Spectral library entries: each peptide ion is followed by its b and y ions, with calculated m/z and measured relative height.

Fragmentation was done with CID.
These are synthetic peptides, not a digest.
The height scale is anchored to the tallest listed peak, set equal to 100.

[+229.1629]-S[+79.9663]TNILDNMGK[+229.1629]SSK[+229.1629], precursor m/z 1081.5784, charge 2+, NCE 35
376.276 57 y1
397.169 2 b1
463.308 4 y2
550.340 5 y3
605.355 15 y7^2+
612.259 4 b3
719.410 4 y9^2+
725.343 6 b4
775.952 5 y10^2+
806.912 3 b10^2+
832.974 3 y11^2+
838.427 17 b5
850.428 2 b11^2+
883.498 8 y12^2+
893.944 34 b12^2+
907.598 9 y4
953.454 74 b6
964.619 18 y5
1067.497 3 b7
1095.660 2 y6
1198.538 6 b8
1209.703 100 y7
1255.559 2 b9
1324.729 14 y8
1437.814 12 y9
1550.898 3 y10
1612.817 4 b10
1664.941 6 y11
1765.988 4 y12
1786.881 2 b12

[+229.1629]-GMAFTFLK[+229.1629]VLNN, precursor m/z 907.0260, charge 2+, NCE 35
418.232 7 b2
489.269 13 b3
636.338 20 b4
677.901 60 b8^2+
727.436 80 b9^2+
737.385 20 b5
763.934 20 y11^2+
783.978 100 b10^2+
816.514 20 y5
840.999 60 b11^2+
884.454 40 b6
929.598 7 y6
997.538 13 b7
1076.667 7 y7
1177.714 7 y8
1324.783 13 y9
1526.860 7 y11

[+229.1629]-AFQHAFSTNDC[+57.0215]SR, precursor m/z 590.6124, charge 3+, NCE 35
175.119 4 y1
262.151 1 y2
301.207 1 b1
326.129 1 y5^2+
357.200 92 b4^2+
376.653 5 y6^2+
392.719 100 b5^2+
422.182 9 y3
448.276 8 b2
466.253 31 b6^2+
493.703 2 y8^2+
509.769 20 b7^2+
529.222 14 y9^2+
537.209 9 y4
560.293 7 b8^2+
576.334 72 b3
597.751 3 y10^2+
617.314 9 b9^2+
651.252 11 y5
674.828 11 b10^2+
713.393 13 b4
735.315 13 y12^2+
752.299 15 y6
754.843 5 b11^2+
784.430 3 b5
798.359 11 b12^2+
839.331 40 y7
986.400 50 y8
1057.437 15 y9

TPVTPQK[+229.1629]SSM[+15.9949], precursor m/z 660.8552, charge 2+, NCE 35
199.108 1 b2
253.085 2 y2
298.176 11 b3
340.117 2 y3
399.224 23 b4
413.221 1 y5^2+
461.747 45 y6^2+
491.300 5 b7^2+
496.277 2 b5
512.271 26 y7^2+
534.816 4 b8^2+
561.805 8 y8^2+
578.332 18 b9^2+
610.331 16 y9^2+
624.335 4 b6
697.375 5 y4
825.434 3 y5
922.487 100 y6
981.593 4 b7
1023.534 28 y7
1068.625 2 b8
1122.603 5 y8
1155.657 2 b9

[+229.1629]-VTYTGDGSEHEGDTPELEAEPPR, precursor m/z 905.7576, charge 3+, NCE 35
329.239 3 b1
369.224 26 y3
430.286 3 b2
498.267 4 y4
519.267 1 y9^2+
569.304 13 y5
593.350 4 b3
638.804 24 b10^2+
694.397 10 b4
698.347 10 y6
720.336 2 y13^2+
731.836 11 b12^2+
751.419 3 b5
789.349 100 b13^2+
811.431 13 y7
839.873 25 b14^2+
853.387 4 y15^2+
866.446 54 b6
888.400 9 b15^2+
896.903 7 y16^2+
923.467 7 b7
940.473 3 y8
982.927 3 y18^2+
1010.499 11 b8
1011.438 4 y19^2+
1037.526 60 y9
1061.962 2 y20^2+
1073.984 2 b18^2+
1138.574 46 y10
1139.542 55 b9
1174.024 1 b20^2+
1194.017 7 y22^2+
1222.551 3 b21^2+
1253.601 9 y11
1271.077 3 b22^2+
1276.601 4 b10
1310.622 37 y12
1405.643 2 b11
1439.665 17 y13
1576.724 3 y14
1577.692 3 b13
1678.739 2 b14